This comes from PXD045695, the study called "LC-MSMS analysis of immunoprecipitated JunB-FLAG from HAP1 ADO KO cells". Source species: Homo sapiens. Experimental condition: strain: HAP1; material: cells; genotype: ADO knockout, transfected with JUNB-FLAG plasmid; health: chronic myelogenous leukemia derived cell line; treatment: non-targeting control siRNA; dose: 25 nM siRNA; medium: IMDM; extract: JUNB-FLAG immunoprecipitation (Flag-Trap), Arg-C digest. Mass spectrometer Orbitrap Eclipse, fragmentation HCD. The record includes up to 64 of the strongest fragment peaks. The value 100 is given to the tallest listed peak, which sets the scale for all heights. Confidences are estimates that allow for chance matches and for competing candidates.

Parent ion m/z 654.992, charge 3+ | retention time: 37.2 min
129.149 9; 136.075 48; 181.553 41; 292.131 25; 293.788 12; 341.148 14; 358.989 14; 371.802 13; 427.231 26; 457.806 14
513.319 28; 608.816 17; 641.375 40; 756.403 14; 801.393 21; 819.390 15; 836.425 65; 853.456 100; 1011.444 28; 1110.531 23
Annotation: 513.32 = y5+ | 641.38 = y6+ | 756.40 = y7+ | 853.46 = y8+ | 427.23 = y8++ | 836.43 = y15++ | 292.13 = b2+ | 1011.44 = b8+ | 341.15 = internal-PDQ | 136.08 = Y immonium
Peptide call: YQAC[Carbamidomethyl]RFGQVPDQPAGLR
Confidence in the match: 90%
Also possible: none found
Molecular formula: C85H131N27O25S
Calculated monoisotopic mass: 1961.9530 Da
Matched intensity: 68%
Backbone bonds with an ion: 6 of 16
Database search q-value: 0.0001
Observed mass: 1961.954 Da
Residues whose order the peaks leave open: Y1-Q2, A3-Q8, P13-R17